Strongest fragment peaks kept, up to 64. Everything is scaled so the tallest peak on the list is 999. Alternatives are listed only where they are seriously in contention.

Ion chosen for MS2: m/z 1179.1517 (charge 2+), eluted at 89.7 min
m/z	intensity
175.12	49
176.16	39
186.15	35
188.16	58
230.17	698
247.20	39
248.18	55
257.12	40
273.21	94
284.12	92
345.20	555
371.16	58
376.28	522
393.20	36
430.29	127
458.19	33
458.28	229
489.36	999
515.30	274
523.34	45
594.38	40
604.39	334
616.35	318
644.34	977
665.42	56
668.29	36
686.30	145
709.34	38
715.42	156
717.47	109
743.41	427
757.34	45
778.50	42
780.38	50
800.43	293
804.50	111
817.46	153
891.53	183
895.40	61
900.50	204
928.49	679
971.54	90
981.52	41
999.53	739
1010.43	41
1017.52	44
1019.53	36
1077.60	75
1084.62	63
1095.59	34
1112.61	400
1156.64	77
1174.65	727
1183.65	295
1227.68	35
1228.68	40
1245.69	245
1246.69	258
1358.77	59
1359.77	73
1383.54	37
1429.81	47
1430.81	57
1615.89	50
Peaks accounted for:
- 376.28: y1 +K(tmt)
- 489.36: y2 +L
- 604.39: y3 +D
- 717.47: y4 +I
- 804.50: y5 +S
- 891.53: y6 +S
- 1077.60: y8 +GE
- 1174.65: y9 +P
- 1245.69: y10 +A
- 1358.77: y11 +I
- 1429.81: y12 +A
- 345.20: b1 +(tmt)-D
- 458.28: b2 +L
- 515.30: b3 +G
- 644.34: b4 +E
- 743.41: b5 +V
- 800.43: b6 +G
- 928.49: b7 +Q
- 999.53: b8 +A
- 1112.61: b9 +I
- 1183.65: b10 +A
- 1156.64: y9-H2O
- 1227.68: y10-H2O
- 981.52: b8-H2O
- 1095.59: b9-NH3
- 430.29: a2
- 616.35: a4
- 715.42: a5
- 900.50: a7
- 971.54: a8
- 1084.62: a9
- 257.12: int GQA
- 284.12: int PGE
- 371.16: int PGES
- 458.19: int PGESS
- 230.17: tag ion
- 1228.68: y10-H2O iso1
- 1246.69: y10 iso1
- 1359.77: y11 iso1
- 1430.81: y12 iso1
Candidate peptides:
1) (tmt)-DLGEVGQAIAPGESSIDLK(tmt) (firm, 99%)
PTMs: a TMT 6/10/11-plex tag on the N-terminus and a TMT 6/10/11-plex tag on K19; Theoretical neutral mass: 2356.2892 Da; Error: -0.1 ppm; Share of listed intensity explained: 89%; Backbone bonds with an ion: 17 of 18; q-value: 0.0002; Taxon: Drosophila melanogaster; Neutral mass: 2356.289 Da

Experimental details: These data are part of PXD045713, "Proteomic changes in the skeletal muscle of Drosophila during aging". Species sampled: Drosophila melanogaster. Sample conditions: run type: fraction series; strain: w1118; material: thorax (skeletal muscle), male; mixed conditions: age 1 week and 8 weeks; fraction: 11. Proteolysis was carried out with trypsin. Which instrument and fragmentation? Orbitrap Fusion and HCD.